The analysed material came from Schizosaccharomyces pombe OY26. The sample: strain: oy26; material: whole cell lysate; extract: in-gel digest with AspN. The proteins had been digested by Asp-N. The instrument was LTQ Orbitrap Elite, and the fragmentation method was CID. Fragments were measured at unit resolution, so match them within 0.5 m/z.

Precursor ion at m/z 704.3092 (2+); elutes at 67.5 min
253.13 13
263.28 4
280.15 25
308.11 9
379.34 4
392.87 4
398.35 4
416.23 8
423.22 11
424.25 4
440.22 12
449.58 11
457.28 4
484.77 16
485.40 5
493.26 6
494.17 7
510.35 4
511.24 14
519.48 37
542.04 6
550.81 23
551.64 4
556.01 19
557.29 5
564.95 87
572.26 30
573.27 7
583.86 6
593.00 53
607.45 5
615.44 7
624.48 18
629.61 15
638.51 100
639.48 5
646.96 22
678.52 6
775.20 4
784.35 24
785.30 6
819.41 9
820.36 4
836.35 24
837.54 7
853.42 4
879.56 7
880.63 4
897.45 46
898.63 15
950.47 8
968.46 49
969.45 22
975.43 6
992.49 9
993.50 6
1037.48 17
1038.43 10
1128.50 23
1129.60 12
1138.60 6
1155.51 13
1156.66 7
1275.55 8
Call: DHYRPDIAC(cam)FN [0.99]
Chemical formula: C61H86N18O19S; Precursor error: +0.1 ppm; Intensity explained: 71%; Bond coverage: 9 of 10; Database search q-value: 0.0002; From protein: NAD-dependent malic enzyme (mae2, P40375); Precursor neutral mass: 1406.604 Da
Identified fragments: 280.15 y2+ +FN; 440.22 y3+ +C(cam); 511.24 y4+ +A; 624.48 y5+ +I; 836.35 y7+ +PD; 992.49 y8+ +R; 1155.51 y9+ +Y; 646.96 y10++ +H; 253.13 b2+ +DH; 416.23 b3+ +Y; 572.26 b4+ +R; 784.35 b6+ +PD; 897.45 b7+ +I; 968.46 b8+ +A; 484.77 b8++; 1128.50 b9+ +C(cam); 564.95 b9++; 638.51 b10++ +F; 423.22 y3-NH3+; 493.26 y4-H2O+; 494.17 y4-NH3+; 819.41 y7-NH3+; 975.43 y8-NH3+; 1138.60 y9-NH3+; 879.56 b7-H2O+; 950.47 b8-H2O+; 424.25 y3-NH3+ isotope; 573.27 b4+ isotope; 785.30 b6+ isotope; 820.36 y7-NH3+ isotope; 837.54 y7+ isotope; 880.63 b7-H2O+ isotope; 898.63 b7+ isotope; 969.45 b8+ isotope; 993.50 y8+ isotope; 1129.60 b9+ isotope; 1156.66 y9+ isotope